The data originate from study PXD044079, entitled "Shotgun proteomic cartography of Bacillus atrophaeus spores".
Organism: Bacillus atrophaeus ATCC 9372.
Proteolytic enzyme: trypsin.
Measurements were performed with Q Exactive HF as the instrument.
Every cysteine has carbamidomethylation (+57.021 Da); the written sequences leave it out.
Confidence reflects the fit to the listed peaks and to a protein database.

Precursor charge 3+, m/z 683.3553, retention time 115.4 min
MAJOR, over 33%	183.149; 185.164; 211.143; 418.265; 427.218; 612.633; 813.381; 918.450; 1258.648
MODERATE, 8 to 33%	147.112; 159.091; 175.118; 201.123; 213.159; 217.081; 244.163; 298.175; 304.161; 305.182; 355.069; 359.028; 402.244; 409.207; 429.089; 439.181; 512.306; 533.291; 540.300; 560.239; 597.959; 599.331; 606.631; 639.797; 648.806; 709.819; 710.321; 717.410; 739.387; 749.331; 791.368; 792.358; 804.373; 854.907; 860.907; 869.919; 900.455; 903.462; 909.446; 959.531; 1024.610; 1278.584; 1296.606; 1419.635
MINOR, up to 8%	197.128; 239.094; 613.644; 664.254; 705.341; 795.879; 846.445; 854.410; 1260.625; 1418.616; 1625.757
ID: IVPISEIPSDLEAIDIGTK, carrying a calcium ion in place of two protons (+37.947 Da) at an undetermined site (prob. 90%)
Taxon: Bacillus atrophaeus
Neutral mass: 2047.044 Da
Peak identities: 147.112: y1; 305.182: y3; 418.265: y4; 533.291: y5; 717.410: y7; 846.445: y8; 959.531: y9; 1296.606: y12; 648.806: y12++; 705.341: y13++; 1625.757: y15; 813.381: y15++; 869.919: y16++; 918.450: y17++; 612.633: y17+++; 213.159: b2; 201.123: y4-NH3++; 1278.584: y12-H2O; 639.797: y12-H2O++; 804.373: y15-H2O++; 860.907: y16-H2O++; 909.446: y17-H2O++; 185.164: a2; 183.149: int(PI-CO); 197.128: int(VP); 211.143: int(PI); 217.081: int(SE); 298.175: int(PIS); 427.218: int(PISE); 540.300: int(PISEI)